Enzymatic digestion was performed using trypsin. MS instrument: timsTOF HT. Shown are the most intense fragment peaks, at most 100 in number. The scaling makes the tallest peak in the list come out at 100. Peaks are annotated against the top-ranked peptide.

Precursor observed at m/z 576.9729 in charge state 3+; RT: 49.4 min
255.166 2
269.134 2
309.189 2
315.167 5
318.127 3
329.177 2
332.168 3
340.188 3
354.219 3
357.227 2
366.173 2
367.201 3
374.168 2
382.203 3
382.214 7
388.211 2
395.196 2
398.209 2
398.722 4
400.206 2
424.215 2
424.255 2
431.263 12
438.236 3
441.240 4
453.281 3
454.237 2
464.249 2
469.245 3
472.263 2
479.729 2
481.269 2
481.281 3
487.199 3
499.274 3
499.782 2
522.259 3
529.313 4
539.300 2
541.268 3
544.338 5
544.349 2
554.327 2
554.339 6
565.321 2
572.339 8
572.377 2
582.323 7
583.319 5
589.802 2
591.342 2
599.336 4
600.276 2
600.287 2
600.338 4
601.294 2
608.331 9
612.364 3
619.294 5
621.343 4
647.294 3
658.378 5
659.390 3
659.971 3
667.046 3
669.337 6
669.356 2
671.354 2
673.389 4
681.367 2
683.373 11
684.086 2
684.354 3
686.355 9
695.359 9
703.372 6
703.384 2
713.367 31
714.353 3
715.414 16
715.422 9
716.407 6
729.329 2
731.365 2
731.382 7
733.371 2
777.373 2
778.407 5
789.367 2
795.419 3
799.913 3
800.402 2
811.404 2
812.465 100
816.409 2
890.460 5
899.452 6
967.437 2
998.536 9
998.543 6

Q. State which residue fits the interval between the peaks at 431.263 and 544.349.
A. The spacing of 113.086 matches leucine or isoleucine (L/I), whose residue mass is 113.084.

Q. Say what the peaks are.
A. 431.263: y4 | 544.349: y5 | 715.414: y7 | 812.465: y8 | 998.543: y9 | 499.782: y9++ | 329.177: b4 | 600.338: b7 | 731.382: b8 | 315.167: y3-NH3 | 799.913: y16-NH3++ | 382.214: b5-H2O | 469.245: b6-H2O | 582.323: b7-H2O | 713.367: b8-H2O | 899.452: b9-H2O | 572.339: a7 | 703.384: a8 | 318.127: int(MW) | 332.168: int(SLM) | 481.281: int(PGNIV)

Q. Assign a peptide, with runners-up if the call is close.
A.
- LGTGASLMWPGNIVQGK	99%

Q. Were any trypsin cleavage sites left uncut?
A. None.

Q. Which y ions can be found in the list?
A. y4, y5, y7, y8 and y9.

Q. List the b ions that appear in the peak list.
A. b4, b7 and b8.